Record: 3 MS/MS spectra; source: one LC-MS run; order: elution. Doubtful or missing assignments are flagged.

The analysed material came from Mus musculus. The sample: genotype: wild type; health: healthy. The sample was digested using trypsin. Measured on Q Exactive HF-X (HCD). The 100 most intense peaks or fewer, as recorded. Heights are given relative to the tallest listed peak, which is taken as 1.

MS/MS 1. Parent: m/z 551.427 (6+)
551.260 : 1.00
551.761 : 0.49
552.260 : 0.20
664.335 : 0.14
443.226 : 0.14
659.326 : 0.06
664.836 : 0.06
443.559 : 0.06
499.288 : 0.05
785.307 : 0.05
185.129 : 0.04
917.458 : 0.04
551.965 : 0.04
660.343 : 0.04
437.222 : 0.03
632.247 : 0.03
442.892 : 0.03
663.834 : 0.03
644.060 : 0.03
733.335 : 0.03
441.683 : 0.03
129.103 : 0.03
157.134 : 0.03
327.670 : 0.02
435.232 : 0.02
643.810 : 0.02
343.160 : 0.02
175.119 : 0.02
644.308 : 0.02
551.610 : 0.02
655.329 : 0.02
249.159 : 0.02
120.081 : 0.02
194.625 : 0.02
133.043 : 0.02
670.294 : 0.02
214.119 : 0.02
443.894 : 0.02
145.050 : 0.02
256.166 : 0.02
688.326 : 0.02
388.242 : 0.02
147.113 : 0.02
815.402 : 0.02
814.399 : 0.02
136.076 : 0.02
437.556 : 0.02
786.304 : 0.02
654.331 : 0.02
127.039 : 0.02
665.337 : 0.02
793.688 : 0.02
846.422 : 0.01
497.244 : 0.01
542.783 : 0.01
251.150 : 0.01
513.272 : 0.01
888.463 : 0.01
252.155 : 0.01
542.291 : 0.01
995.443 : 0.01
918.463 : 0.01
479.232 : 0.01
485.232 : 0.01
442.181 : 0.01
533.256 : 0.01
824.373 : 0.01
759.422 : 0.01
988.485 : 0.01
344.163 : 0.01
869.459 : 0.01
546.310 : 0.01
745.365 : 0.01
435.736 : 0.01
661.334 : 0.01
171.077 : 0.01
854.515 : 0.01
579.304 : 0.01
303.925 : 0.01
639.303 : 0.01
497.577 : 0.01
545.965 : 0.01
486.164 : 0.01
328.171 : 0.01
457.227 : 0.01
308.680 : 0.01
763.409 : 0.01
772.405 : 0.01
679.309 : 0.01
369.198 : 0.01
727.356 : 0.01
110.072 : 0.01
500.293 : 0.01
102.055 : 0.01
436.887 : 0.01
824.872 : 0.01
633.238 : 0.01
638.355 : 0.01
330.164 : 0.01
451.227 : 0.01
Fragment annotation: 175.119 = y1 +R, 654.331 = y6, 327.670 = y6++, 632.247 = b5, 995.443 = b16-H2O++, 551.260 = precursor^6, 102.055 = immonium E, 110.072 = immonium H, 328.171 = y6++ iso1, 655.329 = y6 iso1
Sequence: MRDNDVVEEEHRRPEDAPSDLSAPHSSAR as its M+1 isotope
Conf.: very weak
Other candidates: n/a

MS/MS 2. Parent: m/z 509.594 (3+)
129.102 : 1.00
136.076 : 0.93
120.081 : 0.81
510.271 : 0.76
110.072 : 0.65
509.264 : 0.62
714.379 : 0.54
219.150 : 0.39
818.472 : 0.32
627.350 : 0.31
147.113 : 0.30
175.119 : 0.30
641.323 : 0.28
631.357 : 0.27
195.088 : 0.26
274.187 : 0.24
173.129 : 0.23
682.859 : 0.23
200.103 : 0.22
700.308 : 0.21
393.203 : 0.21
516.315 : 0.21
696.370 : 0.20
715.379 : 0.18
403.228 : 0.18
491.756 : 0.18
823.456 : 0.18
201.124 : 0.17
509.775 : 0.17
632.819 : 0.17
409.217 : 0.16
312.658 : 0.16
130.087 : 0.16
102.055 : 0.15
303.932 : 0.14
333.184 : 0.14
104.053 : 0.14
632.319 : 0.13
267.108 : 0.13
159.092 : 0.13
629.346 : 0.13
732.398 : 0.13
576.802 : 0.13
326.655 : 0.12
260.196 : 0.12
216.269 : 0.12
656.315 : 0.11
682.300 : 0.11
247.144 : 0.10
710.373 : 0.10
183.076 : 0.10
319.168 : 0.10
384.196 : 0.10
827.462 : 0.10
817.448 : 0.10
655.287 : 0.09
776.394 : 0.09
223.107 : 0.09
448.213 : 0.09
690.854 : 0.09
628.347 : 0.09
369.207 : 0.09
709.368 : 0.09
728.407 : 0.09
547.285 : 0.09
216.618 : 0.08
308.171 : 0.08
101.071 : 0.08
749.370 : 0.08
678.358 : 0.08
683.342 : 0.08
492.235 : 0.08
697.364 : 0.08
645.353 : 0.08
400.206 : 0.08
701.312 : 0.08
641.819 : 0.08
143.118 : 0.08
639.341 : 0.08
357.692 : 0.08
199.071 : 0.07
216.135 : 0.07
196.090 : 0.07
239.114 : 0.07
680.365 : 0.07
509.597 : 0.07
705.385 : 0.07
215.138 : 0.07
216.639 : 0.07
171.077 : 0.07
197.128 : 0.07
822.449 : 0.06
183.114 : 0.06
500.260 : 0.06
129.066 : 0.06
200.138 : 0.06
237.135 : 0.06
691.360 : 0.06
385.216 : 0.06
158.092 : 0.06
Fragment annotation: none
Sequence: none found

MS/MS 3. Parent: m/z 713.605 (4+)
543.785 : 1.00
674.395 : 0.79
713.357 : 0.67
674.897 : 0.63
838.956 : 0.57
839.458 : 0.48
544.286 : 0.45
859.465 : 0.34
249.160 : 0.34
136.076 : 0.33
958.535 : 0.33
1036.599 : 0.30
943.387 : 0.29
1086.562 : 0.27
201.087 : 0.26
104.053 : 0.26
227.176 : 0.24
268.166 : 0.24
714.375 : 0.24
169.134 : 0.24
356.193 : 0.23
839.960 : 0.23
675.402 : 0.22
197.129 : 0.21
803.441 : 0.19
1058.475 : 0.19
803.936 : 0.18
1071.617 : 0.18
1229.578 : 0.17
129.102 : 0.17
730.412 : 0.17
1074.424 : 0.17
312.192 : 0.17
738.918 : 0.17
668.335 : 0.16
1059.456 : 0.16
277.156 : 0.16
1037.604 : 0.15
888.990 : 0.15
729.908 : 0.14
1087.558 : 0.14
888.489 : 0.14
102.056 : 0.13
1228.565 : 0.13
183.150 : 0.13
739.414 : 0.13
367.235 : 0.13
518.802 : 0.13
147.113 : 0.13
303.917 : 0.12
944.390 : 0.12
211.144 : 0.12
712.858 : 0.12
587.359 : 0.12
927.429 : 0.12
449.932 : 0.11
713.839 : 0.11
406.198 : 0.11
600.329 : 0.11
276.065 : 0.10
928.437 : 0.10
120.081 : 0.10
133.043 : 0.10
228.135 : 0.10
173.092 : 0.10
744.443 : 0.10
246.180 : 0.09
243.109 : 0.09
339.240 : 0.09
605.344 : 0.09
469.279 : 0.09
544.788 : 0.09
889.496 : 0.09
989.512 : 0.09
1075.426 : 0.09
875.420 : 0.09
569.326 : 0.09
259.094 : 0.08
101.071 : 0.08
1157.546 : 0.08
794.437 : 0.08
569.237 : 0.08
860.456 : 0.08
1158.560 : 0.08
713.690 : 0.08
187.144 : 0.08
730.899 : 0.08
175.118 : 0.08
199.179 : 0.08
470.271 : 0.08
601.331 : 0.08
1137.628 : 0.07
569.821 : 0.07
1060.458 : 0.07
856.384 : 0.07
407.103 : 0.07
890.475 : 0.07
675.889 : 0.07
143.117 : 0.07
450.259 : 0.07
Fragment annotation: 147.113 = y1 +K, 246.180 = y2 +V, 587.359 = y5 +PML, 268.166 = y7+++ +SK, 470.271 = y8++ +H, 1036.599 = y9 +P, 518.802 = y9++, 1137.628 = y10 +T, 569.326 = y10++, 674.395 = y12++ +PI, 449.932 = y12+++, 738.918 = y13++ +E, 803.441 = y14++ +E, 838.956 = y15++ +A, 888.489 = y16++ +V, 277.156 = b2 +YI, 406.198 = b3 +E, 668.335 = b5 +YV, 943.387 = b7 +C(+57.02)D, 1074.424 = b8 +M, 129.102 = y1-H2O, 729.908 = y13-H2O++, 730.412 = y13-NH3++, 794.437 = y14-H2O++, 249.160 = a2, 312.192 = int. PIT, 407.103 = int. C(+57.02)DM, 102.056 = immonium E, 104.053 = immonium M, 133.043 = immonium C(cam), 136.076 = immonium Y, 674.897 = y12++ iso1, 675.402 = y12++ iso2, 739.414 = y13++ iso1, 803.936 = y14++ iso1, 839.458 = y15++ iso1, 839.960 = y15++ iso2, 888.990 = y16++ iso1, 889.496 = y16++ iso2, 944.390 = b7 iso1, 1037.604 = y9 iso1, 1075.426 = b8 iso1
Sequence: YIEYVC(+57.02)DMVAEEPITPHSKPMLVK as its M+2 isotope
Conf.: very strong
Other candidates: n/a
Theoretical neutral mass: 2848.3849 Da
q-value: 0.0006